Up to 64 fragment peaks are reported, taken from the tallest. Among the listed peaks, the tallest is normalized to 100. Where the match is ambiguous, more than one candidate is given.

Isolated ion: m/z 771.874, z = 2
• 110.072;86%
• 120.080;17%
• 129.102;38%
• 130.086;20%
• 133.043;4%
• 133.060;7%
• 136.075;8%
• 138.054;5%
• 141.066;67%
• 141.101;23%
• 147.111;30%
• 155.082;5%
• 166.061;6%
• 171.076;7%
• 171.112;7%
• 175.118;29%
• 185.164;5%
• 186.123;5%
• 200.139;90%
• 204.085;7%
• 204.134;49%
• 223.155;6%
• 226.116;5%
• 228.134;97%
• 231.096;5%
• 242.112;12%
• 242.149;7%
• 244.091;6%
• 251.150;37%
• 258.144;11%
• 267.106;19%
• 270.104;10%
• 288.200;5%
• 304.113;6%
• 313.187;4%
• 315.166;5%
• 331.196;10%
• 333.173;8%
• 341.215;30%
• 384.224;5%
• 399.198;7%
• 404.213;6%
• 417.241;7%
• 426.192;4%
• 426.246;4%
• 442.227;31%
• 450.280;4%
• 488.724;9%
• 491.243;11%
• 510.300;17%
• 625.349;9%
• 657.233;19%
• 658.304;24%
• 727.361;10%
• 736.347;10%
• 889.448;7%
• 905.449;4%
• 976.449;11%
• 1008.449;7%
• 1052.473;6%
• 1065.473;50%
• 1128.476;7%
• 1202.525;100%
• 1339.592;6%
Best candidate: NIIHGSDSVESAE[+57.0215]K (more likely than not)
Precursor neutral mass: 1541.733 Da
Interpreted peaks: 110.072 immonium H; 129.102 y1-H2O; 130.086 y1-NH3; 147.111 y1; 200.139 a2; 223.155 internal IH-CO; 228.134 b2; 251.150 internal IH; 315.166 y2-H2O; 333.173 y2; 341.215 b3; 404.213 y3; 491.243 y4; 658.304 y12 2+; 905.449 b9-H2O; 1008.449 y9; 1065.473 y10; 1202.525 y11

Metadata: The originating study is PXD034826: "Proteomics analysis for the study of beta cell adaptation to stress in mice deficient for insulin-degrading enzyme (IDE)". Sample: Mus musculus. Recorded for this sample: strain: NOD; material: pancreatic islets. Digested with trypsin. Mass spectrometer used: timsTOF. Fragment peaks have been charge-reduced to 1+ wherever their charge could be determined.